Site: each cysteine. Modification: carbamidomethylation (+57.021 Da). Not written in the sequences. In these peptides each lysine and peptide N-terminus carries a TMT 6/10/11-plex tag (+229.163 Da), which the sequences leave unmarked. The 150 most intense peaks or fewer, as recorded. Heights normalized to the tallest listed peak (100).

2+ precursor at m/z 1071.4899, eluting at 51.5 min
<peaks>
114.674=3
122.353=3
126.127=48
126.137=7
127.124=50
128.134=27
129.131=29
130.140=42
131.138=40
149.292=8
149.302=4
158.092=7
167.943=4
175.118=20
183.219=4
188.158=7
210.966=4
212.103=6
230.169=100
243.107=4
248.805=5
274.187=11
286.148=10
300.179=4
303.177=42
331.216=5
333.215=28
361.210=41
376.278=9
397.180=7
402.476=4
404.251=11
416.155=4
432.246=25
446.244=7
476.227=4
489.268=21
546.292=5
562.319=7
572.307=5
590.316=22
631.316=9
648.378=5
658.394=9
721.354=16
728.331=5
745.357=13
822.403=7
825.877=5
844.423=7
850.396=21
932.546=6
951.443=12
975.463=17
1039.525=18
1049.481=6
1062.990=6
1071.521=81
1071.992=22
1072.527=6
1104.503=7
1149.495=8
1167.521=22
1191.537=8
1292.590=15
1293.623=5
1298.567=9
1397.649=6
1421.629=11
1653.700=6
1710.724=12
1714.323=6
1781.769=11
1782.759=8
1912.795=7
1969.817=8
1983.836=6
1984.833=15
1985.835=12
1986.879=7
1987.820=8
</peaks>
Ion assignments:
* 175.118 = y1
* 303.177 = y2
* 631.316 = y6
* 745.357 = y7
* 844.423 = y8
* 975.463 = y9
* 1104.503 = y10
* 1191.537 = y11
* 1292.590 = y12
* 1421.629 = y13
* 1653.700 = y15
* 1710.724 = y16
* 1781.769 = y17
* 361.210 = b1
* 432.246 = b2
* 489.268 = b3
* 590.316 = b4
* 721.354 = b5
* 850.396 = b6
* 951.443 = b7
* 1167.521 = b9
* 1298.567 = b10
* 158.092 = y1-NH3
* 286.148 = y2-NH3
* 728.331 = y7-NH3
* 572.307 = b4-H2O
* 1149.495 = b9-H2O
* 333.215 = a1
* 404.251 = a2
* 562.319 = a4
* 822.403 = a6
* 243.107 = int(NGA)
* 230.169 = whole tag
* 126.127 = reporter ion
* 127.124 = reporter ion
* 128.134 = reporter ion
* 129.131 = reporter ion
* 130.140 = reporter ion
* 131.138 = reporter ion
* 1782.759 = y17 isotope
Interpretation: MAGTMETSEMVNGAAEQR
Probability correct: 0.99
Modified residues: only the fixed ones
Molecular formula: C82[13C]4H145N24[15N]O32S3
Error: -4.7 ppm
Neutral mass: 2140.965 Da
Stretches of unproven order: G13-E16

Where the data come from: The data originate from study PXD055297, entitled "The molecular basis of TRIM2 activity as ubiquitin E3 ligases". The study covers Homo sapiens and Mus musculus. Sample details: method: TMT isobaric labelling, high pH reversed-phase fractionation, nanoLC-MS/MS DDA; fraction: fraction 7. The protease used was trypsin. The technique used to fragment the peptides was HCD.